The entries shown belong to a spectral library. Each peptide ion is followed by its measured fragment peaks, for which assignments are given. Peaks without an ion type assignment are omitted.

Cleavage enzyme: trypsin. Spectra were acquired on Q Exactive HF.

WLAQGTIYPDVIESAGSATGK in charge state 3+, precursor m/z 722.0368
204.134 | 1766 y2
213.087 | 5366 internal-PD
272.175 | 1778 a2
288.157 | 1662 y3-NH3
300.171 | 1686 b2
305.182 | 2878 y3
312.155 | 3957 internal-PDV
463.251 | 1699 y5
520.273 | 7192 y6
591.309 | 3720 y7
678.341 | 9242 y8
752.408 | 3105 b7-H2O
770.424 | 2522 b7
789.373 | 2859 y9-H2O
807.385 | 9999 y9
915.482 | 1664 b8-H2O
916.462 | 1765 b8-NH3
920.468 | 5888 y10
933.477 | 3396 b8
1019.541 | 1722 y11
1145.564 | 2798 b10
1231.617 | 2766 y13
Posterior probability: 0.99

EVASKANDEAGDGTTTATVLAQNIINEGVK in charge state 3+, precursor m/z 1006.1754
303.203 | 1903 y3
357.176 | 1066 internal-INE
427.229 | 729 internal-LAQN
432.245 | 1218 y4
546.289 | 4257 y5
659.374 | 3889 y6
700.361 | 729 b7
714.820 | 1024 b15-H2O++
772.459 | 1968 y7
800.861 | 709 b17-H2O++
815.389 | 1032 b8
851.383 | 2527 b18-H2O++
886.501 | 4755 y8
900.914 | 759 b19-H2O++
944.433 | 903 b9
996.546 | 732 y9-H2O
997.531 | 2544 y9-NH3
1014.560 | 5312 y9
1068.569 | 914 y10-NH3
1085.595 | 9486 y10
1181.653 | 1083 y11-NH3
1187.514 | 1606 b12
1198.680 | 9999 y11
1297.756 | 2235 y12
1345.574 | 961 b14
1398.797 | 2673 y13
1469.838 | 807 y14
1470.829 | 903 y14 isotope
Posterior probability: 0.99